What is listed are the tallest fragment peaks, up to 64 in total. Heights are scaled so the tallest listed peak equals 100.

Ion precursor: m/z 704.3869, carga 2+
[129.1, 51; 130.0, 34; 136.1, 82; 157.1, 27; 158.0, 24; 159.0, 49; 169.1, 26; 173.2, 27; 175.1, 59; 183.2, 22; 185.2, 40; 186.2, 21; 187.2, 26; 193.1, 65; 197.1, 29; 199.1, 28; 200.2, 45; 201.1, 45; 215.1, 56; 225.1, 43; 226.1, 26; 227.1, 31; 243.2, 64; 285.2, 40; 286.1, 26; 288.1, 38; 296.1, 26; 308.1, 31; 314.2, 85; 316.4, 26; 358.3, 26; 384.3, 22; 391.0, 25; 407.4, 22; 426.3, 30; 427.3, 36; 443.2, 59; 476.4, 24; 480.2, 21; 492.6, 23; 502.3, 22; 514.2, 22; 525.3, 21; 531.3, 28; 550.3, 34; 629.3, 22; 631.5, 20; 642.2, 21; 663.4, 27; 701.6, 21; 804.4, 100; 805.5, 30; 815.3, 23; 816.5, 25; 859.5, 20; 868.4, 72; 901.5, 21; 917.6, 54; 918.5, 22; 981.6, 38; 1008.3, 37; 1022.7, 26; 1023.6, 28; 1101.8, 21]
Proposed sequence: EIALIGNLM[Oxidation]YVR (high, 90%)
Modified residues: oxidation on M9; Monoisotopic mass: 1406.7592 Da; Explained intensity: 26%; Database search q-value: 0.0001; From protein: Oxidoreductase, zinc-binding dehydrogenase family protein (MSMEG_3603, A0QYB8); Location: 284-295; Organism: Mycolicibacterium smegmatis
Fragment matches:
| m/z | ion |
|---|---|
| 175.1 | y1 |
| 868.4 | y7 |
| 981.6 | y8 |
| 243.2 | b2 |
| 314.2 | b3 |
| 427.3 | b4 |
| 157.1 | y1-H2O |
| 225.1 | b2-H2O |
| 296.1 | b3-H2O |
| 215.1 | a2 |
| 136.1 | imm. Y |

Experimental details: The material is from Mycolicibacterium smegmatis. The sample: material: whole cells; medium: Middlebrook 7H9; time: mid-exponential phase (OD600 0.8); genotype: nagA deletion mutant. The sample was digested using trypsin. Instrument for these spectra: Orbitrap Fusion. Fragment m/z values are accurate only to about 0.5.